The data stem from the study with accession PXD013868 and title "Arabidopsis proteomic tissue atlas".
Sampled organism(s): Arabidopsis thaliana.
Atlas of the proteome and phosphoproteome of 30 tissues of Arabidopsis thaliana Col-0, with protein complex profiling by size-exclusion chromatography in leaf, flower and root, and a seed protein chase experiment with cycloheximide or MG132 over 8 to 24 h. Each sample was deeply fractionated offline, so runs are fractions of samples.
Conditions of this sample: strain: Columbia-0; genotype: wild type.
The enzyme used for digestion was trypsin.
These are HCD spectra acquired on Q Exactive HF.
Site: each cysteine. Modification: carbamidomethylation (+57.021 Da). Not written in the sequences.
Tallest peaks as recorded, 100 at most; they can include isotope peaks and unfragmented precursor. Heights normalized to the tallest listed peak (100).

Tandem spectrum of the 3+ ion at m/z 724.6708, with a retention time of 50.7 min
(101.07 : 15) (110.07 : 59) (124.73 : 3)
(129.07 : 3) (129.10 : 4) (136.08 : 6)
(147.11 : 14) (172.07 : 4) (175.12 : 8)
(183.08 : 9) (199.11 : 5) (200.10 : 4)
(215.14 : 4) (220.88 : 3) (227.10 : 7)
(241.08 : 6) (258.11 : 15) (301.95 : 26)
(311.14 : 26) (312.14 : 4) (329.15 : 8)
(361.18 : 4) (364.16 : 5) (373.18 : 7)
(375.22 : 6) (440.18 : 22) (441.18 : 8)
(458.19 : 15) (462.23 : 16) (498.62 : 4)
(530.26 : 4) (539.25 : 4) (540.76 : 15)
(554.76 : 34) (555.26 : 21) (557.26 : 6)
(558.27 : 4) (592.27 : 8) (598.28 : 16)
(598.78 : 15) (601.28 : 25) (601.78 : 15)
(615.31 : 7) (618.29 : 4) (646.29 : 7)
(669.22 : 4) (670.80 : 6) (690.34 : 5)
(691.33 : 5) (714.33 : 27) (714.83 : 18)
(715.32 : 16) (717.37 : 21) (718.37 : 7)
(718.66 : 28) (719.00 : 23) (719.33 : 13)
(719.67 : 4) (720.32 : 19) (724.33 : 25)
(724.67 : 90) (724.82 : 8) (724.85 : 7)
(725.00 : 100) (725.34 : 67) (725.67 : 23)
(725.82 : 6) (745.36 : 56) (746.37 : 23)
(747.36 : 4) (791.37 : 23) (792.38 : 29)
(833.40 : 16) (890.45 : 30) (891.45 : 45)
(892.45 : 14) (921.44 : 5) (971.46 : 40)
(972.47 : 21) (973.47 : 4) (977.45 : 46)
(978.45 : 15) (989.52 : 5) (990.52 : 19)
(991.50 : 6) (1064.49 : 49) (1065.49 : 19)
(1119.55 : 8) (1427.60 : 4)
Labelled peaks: y1 175.12; y3 361.18; y4 462.23; y6 720.32; y7 833.40; y9 977.45; y10 1064.49; y11^2+ 601.28; y13^2+ 714.33; b3 373.18; b5 646.29; b6 745.36; b8 971.46; b9^2+ 554.76; b10^2+ 598.28; b14^2+ 791.37; y11-H2O^2+ 592.27; a6 717.37; prec-H2O^3+ 718.66; prec^3+ 724.67; PE-CO internal 199.11; PE internal 227.10; PEH internal 364.16; Imm-H 110.07; b9^2+ isotope 555.26; b10^2+ isotope 598.78; y11^2+ isotope 601.78; y13^2+ isotope 714.83; y13^2+ 2nd isotope 715.32; a6 isotope 718.37; prec-H2O^3+ isotope 719.00; prec-H2O^3+ 2nd isotope 719.33; prec-H2O^3+ 3rd isotope 719.67; prec^3+ isotope 725.00; prec^3+ 2nd isotope 725.34; prec^3+ 3rd isotope 725.67; b6 isotope 746.37; b8 isotope 972.47; b8 2nd isotope 973.47; y9 isotope 978.45; y10 isotope 1065.49
Likeliest peptide: RSEWSVPEHSGSIEETGER
How sure: 99%
Modifications: none | Calculated monoisotopic mass: 2170.9879 Da | Bonds covered: 12 of 18 | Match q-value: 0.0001 | Order not fixed by the main ion series: R1-E3, W4-S5, P7-E8, G11-S12, G17-E18
Further peaks fit a co-eluting peptide: EAQEVVTEADVEK (2+), giving y1 147.11; b3 329.15; y3 375.22; b4 458.19; b5 557.26; y6 690.34; y8 890.45; y9 989.52